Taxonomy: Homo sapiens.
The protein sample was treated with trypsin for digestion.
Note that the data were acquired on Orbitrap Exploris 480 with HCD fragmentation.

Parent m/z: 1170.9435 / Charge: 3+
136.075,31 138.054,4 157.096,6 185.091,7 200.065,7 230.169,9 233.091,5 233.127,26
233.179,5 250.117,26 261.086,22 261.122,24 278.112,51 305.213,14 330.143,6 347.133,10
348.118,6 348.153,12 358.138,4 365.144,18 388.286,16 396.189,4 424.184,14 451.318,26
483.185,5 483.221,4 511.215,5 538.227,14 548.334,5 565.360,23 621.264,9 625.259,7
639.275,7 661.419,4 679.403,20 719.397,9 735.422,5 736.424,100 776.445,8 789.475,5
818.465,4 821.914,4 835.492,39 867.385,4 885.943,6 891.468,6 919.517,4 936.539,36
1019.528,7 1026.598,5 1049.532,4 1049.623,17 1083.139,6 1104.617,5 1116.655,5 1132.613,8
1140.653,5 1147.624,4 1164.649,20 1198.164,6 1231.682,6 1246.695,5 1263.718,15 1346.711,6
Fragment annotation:
736.424,y4
278.112,b2
835.492,y5
936.539,y6
136.075,Imm-Y
250.117,a2
233.127,int. PY-CO
451.318,y1
261.122,int. PY
565.360,y2
261.086,b2-NH3
679.403,y3
1164.649,y8
365.144,b3
1049.623,y7
1263.718,y9
424.184,int. PYY
538.227,int. PYYN
305.213,tag ion
348.153,int. YSP
347.133,b3-H2O
719.397,y4-NH3
776.445,int. DDLK[TMTpro]
625.259,b5
185.091,int. SP
639.275,int. PYYNT
330.143,int. YSP-H2O
1198.164,y16 2+
157.096,int. VG
348.118,b3-NH3
1083.139,y14 2+
548.334,y2-NH3
789.475,int. LK[TMTpro]DQ
1026.598,y13 2+
1140.653,y15 2+
1246.695,y9-NH3
511.215,int. YSPY
818.465,y5-NH3
1147.624,y8-NH3
919.517,y6-NH3
661.419,int. DLK[TMTpro]
Interpretation: NYSPYYNTIDDLK[TMTpro]DQIVDLTVGNNK[TMTpro]
Confidence: confident
Could also be: -
PTMs: a TMTpro tag on K13 and a TMTpro tag on K25; Error: -2.5 ppm; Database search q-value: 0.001; Protein match: Keratin, type I cytoskeletal 9 (KRT9, P35527); Position in protein: 200-224; Measured neutral mass: 3509.809 Da; Stretches of unproven order: N1-Y2, P4-Y5, Y6-I9, K13-I16